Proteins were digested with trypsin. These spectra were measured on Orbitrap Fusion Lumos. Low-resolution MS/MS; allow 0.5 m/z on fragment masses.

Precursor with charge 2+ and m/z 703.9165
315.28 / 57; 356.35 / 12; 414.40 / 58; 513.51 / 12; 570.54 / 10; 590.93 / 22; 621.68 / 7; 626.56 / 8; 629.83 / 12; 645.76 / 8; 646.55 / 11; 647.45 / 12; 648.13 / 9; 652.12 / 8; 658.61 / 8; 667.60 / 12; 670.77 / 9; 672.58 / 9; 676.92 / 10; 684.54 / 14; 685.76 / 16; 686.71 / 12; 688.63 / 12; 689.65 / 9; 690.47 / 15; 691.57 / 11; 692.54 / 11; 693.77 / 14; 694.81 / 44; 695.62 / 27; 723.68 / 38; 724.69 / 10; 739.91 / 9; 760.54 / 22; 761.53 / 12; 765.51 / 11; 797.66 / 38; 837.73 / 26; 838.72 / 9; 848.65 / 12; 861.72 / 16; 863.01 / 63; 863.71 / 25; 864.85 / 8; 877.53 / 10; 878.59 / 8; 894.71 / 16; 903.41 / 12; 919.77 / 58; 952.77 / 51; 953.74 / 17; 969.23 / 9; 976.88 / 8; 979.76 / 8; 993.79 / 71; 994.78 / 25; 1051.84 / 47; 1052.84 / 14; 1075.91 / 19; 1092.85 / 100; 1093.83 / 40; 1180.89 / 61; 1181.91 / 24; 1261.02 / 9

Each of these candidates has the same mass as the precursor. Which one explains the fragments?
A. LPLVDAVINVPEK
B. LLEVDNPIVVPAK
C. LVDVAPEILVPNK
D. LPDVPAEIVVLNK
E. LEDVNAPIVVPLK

B, that is, LLEVDNPIVVPAK. For the b and y ions, the match counts are 2 for A, 18 for B, 5 for C, 3 for D and 3 for E.

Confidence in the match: firm, 99%
Fragment matches: 1092.85 (b(10)) | 993.79 (b(9)) | 1180.89 (y(11)) | 414.40 (y(4)) | 315.28 (y(3)) | 952.77 (y(9)) | 1051.84 (y(10)) | 694.81 (parent-18(2+)) | 1093.83 (b(10) 13C) | 723.68 (y(7)) | 837.73 (y(8)) | 994.78 (b(9) 13C) | 1181.91 (y(11) 13C) | 953.74 (y(9) 13C) | 894.71 (b(8)) | 684.54 (b(6)) | 1052.84 (y(10) 13C) | 667.60 (b(6)-17) | 513.51 (y(5)) | 356.35 (b(3)) | 724.69 (y(7) 13C) | 570.54 (b(5)) | 838.72 (y(8) 13C) | 1261.02 (b(12)) | 626.56 (y(6))